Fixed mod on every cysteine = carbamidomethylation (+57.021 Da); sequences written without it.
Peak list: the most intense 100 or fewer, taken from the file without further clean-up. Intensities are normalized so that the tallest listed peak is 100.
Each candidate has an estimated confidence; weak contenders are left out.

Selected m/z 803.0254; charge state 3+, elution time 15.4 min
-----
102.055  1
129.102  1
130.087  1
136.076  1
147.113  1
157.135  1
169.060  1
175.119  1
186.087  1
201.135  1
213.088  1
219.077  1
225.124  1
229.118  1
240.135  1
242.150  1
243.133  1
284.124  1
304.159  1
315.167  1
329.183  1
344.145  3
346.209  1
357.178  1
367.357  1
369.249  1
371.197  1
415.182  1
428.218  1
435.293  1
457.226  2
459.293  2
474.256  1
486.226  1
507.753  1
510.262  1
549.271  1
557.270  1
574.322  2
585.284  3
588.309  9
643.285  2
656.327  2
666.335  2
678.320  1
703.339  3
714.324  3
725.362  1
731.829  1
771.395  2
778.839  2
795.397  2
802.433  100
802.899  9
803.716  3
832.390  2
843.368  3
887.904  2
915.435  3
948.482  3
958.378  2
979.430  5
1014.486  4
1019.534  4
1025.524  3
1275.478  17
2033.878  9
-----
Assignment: RGGEGEGAEDSDDIAAAKEAEAMK (0.90)
Mods: none
Formula: C95H155N29O42S
Precursor mass error: -2.5 ppm
Intensity explained: 20%
Neutral mass: 2406.054 Da
Annotated peaks:
1275.478  b13
1019.534  y10
948.482  y9
344.145  int. DDI
714.324  b8
843.368  b9
958.378  b10
643.285  b7
457.226  b5
678.320  y6
725.362  y14++
329.183  int. AKE
549.271  y5
510.262  y10++
415.182  int. DDIA
371.197  int. DIAA
129.102  y1-H2O
147.113  y1
130.087  y1-NH3
102.055  imm(E)

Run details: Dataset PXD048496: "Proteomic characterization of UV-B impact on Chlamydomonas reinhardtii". The sample under study is from Chlamydomonas reinhardtii. Recorded for this sample: material: cells, membrane-enriched pellet; treatment: UV-B; time: 16 h; medium: High Salt Medium. The proteins underwent trypsin digestion. Instrument: Q Exactive HF.